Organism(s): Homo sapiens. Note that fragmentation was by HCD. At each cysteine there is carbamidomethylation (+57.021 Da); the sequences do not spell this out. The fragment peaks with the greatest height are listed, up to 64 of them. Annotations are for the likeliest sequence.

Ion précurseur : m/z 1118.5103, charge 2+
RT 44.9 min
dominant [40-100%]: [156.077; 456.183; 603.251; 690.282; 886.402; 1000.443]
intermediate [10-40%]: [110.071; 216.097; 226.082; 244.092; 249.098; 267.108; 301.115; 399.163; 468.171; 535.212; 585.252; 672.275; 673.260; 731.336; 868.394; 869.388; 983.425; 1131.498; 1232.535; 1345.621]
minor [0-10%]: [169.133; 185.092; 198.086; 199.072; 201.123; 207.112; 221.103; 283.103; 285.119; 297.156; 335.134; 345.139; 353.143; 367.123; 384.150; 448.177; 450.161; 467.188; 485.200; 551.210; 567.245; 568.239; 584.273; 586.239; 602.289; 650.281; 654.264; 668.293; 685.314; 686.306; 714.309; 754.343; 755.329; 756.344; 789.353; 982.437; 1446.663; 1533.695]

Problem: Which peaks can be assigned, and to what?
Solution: 156.077 (y1 +H) | 285.119 (y2 +E) | 399.163 (y3 +N) | 456.183 (y4 +G) | 603.251 (y5 +F) | 690.282 (y6 +S) | 789.353 (y7 +V) | 886.402 (y8 +P) | 1000.443 (y9 +N) | 1131.498 (y10 +M) | 1232.535 (y11 +T) | 1345.621 (y12 +L) | 1446.663 (y13 +T) | 1533.695 (y14 +S) | 868.394 (y16++ +TT) | 201.123 (b2 +VT) | 267.108 (y2-H2O) | 672.275 (y6-H2O) | 673.260 (y6-NH3) | 982.437 (y9-H2O) | 983.425 (y9-NH3) | 297.156 (b3-H2O) | 584.273 (b6-H2O) | 585.252 (b6-NH3) | 685.314 (b7-H2O) | 686.306 (b7-NH3) | 198.086 (TN-H2O internal) | 216.097 (TN internal) | 226.082 (NE-H2O internal) | 244.092 (NE internal) | 283.103 (NEG-H2O internal) | 301.115 (NEG internal) | 345.139 (TNE internal) | 602.289 (PVSFGN internal) | 110.071 (immonium H)

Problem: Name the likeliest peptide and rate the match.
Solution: VTNEGTTSTLTMNPVSFGNEH
Estimated probability: 0.99